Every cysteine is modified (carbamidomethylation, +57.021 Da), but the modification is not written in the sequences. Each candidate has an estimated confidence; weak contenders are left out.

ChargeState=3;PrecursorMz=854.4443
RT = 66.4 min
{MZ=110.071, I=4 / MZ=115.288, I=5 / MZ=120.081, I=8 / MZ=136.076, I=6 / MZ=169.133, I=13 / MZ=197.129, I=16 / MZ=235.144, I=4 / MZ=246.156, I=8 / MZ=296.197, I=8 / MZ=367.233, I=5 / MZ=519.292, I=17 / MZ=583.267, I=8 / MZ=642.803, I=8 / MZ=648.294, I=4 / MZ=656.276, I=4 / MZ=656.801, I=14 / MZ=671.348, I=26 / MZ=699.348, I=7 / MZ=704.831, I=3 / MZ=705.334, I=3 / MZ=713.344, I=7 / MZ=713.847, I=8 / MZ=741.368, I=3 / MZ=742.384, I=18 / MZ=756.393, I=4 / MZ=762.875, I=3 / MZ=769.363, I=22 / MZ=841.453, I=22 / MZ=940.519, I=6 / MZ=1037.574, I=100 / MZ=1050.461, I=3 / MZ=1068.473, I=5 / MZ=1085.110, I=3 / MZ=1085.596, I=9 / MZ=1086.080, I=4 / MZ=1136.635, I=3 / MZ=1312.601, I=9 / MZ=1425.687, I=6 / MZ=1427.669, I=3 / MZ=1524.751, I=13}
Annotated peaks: imm. H = 110.071; imm. F = 120.081; internal VP-CO = 169.133; internal VP = 197.129; y2 = 246.156; internal VPV = 296.197; internal PVVA = 367.233; y10^2 = 519.292; b10^2 = 583.267; b11-NH3^2 = 648.294; b5 = 656.276; b11^2 = 656.801; y6 = 671.348; b12-NH3^2 = 704.831; b12-NH3^2 isotope = 705.334; b12^2 = 713.344; b12^2 isotope = 713.847; a6 = 741.368; y7 = 742.384; b13^2 = 762.875; b6 = 769.363; y8 = 841.453; y9 = 940.519; y10 = 1037.574; b9-H2O = 1050.461; b9 = 1068.473; y20^2 = 1086.080; y11 = 1136.635; b11 = 1312.601; b12 = 1425.687; b13 = 1524.751
Sequence: FNEQHIPDSPFLVPVVAPVNDAR
Est. probability: 99%
Elemental formula: C117H177N31O34
Monoisotopic mass: 2560.3074 Da
Share of listed intensity explained: 89%
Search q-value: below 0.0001
Neutral mass: 2560.311 Da
Order not shown by the fragments: F1-E3, Q4-H5, P7-S9, P18-D21, A22-R23

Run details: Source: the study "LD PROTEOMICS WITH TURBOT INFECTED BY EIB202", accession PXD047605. The specimen is from Scophthalmus maximus. The sample: material: liver lipid droplets; time: 48 hours post-injection; treatment: PBS injection (control). Enzyme: trypsin. The measurements used Q Exactive HF as the mass spectrometer and HCD for fragmentation.